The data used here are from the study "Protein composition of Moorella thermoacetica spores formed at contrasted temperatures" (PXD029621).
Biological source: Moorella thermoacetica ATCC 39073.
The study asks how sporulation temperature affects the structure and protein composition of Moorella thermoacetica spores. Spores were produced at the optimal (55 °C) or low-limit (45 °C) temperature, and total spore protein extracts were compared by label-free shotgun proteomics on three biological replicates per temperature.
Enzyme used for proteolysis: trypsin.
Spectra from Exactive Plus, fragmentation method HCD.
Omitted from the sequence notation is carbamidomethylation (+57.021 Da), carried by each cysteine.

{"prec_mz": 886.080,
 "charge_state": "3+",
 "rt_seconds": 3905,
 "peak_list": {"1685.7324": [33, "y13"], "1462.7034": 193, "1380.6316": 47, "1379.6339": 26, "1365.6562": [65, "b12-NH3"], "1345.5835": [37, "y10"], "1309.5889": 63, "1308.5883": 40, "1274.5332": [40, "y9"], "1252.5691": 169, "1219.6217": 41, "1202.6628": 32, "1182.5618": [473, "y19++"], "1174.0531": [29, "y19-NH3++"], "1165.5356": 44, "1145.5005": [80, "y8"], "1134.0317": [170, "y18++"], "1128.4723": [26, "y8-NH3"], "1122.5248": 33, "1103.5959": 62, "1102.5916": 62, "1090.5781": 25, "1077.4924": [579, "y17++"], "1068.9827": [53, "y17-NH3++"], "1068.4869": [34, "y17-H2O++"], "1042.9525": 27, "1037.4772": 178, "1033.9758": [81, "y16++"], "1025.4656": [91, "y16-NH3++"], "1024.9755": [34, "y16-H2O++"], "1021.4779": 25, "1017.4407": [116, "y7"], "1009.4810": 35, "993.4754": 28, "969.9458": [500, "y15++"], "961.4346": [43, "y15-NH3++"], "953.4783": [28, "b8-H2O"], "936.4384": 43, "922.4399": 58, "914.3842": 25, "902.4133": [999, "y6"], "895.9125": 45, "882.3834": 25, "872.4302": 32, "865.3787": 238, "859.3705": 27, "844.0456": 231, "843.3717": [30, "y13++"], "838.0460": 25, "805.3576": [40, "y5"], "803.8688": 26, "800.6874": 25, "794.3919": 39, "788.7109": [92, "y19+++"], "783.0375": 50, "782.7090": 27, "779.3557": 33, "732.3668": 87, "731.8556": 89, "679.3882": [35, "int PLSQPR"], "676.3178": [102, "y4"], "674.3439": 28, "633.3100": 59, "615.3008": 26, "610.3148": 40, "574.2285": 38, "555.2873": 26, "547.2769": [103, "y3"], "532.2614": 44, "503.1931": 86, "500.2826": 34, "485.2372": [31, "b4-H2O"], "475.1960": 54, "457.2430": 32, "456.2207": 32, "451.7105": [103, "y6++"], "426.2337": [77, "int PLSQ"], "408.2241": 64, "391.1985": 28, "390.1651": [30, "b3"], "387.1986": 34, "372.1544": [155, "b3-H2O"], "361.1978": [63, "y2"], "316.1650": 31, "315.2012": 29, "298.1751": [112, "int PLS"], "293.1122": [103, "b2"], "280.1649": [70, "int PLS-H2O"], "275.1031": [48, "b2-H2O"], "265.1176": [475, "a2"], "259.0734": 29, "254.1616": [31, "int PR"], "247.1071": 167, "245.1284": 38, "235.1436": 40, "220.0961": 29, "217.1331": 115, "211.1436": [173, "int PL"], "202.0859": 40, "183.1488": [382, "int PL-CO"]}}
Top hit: EYPLSQPRPGWAEQDPEEWWR
P(correct): 99%
Formula: C122H166N32O36; Theoretical neutral mass: 2655.2142 Da; Intensity explained: 63%; Backbone bonds with an ion: 15 of 20; Protein: Xylulose kinase (xylB, Q2RGW8); Location: 32-52; Protein's organism: Moorella thermoacetica; Precursor neutral mass: 2655.218 Da; Order not fixed by the main ion series: E1-Y2, P7-R8, P9-W11, W20-R21